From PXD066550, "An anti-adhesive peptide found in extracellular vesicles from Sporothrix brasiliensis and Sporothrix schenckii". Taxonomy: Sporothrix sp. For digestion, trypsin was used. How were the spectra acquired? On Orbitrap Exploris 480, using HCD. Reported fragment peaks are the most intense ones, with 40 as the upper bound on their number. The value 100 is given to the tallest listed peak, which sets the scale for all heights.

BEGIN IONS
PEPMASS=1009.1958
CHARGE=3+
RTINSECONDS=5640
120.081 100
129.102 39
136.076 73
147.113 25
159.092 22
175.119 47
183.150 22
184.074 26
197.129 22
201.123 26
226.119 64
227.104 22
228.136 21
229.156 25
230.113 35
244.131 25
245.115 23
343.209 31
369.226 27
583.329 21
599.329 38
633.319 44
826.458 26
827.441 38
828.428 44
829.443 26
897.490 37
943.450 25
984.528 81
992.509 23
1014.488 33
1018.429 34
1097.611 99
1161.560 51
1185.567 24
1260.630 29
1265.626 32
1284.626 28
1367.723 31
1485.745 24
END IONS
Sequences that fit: not identified